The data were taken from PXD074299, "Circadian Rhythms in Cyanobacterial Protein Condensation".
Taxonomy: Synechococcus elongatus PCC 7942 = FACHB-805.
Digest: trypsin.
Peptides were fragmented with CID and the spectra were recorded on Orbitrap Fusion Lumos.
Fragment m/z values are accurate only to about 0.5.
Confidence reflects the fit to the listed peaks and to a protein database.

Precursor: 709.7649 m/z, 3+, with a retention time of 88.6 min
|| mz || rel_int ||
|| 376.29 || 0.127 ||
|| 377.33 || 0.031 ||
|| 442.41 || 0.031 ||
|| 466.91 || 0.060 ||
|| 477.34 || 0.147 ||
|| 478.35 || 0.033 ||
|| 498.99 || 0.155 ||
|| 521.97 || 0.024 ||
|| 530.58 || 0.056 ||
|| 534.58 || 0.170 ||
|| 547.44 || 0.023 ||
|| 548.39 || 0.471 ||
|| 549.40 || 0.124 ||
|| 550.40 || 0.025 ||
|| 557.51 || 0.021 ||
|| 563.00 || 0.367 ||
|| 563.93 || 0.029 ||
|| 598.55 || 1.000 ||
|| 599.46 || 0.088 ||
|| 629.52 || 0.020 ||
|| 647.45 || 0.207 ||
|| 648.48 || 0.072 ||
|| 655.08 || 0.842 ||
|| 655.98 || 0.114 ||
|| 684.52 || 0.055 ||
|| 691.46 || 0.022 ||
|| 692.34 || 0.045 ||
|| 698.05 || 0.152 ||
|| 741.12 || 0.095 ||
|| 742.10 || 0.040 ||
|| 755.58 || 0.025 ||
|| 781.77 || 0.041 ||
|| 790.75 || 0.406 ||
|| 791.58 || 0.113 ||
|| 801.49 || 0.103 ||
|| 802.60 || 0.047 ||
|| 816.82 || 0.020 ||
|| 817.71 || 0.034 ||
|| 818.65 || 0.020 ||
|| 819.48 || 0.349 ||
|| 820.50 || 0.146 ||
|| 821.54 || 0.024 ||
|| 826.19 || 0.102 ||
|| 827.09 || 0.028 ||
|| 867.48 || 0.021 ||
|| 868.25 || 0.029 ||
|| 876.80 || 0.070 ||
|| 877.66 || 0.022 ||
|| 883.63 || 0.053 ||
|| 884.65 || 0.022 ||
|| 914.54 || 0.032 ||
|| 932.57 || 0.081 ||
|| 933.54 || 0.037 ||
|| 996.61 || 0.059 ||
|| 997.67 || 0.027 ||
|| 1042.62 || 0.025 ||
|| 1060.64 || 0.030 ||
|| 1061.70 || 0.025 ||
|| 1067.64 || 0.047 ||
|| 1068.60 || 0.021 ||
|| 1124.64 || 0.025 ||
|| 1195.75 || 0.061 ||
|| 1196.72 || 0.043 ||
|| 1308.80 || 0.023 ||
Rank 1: [+229.1629]-EVLIAQIAGAIN[+0.9840]GVATK[+229.1629] - 0.95
Molecular formula: C90[13C]8H169N21[15N]2O28
Precursor mass error: +0.6 ppm
Explained intensity: 83%
Cleavages seen: 12 of 16
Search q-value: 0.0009
From protein: Large ribosomal subunit protein uL10 (rplJ, Q31QK5)
Organism: Synechococcus elongatus
Measured neutral mass: 2126.273 Da
Ions assigned:
376.29	y1
377.33	y1+i
477.34	y2
478.35	y2+i
498.99	b7^2
534.58	b8^2
548.39	y3
549.40	y3+i
563.00	b9^2
598.55	b10^2
629.52	y4-H2O
647.45	y4
648.48	y4+i
655.08	b11^2
684.52	b4
741.12	b13^2
755.58	b5
790.75	b14^2
801.49	y6-H2O
802.60	y6-H2O+i
819.48	y6
820.50	y6+i
826.19	b15^2
867.48	b16-H2O^2
883.63	b6
884.65	b6+i
914.54	y7-H2O
932.57	y7
933.54	y7+i
996.61	b7
997.67	b7+i
1042.62	y9-H2O
1060.64	y9
1061.70	y9+i
1067.64	b8
1068.60	b8+i
1124.64	b9
1195.75	b10
1196.72	b10+i
1308.80	b11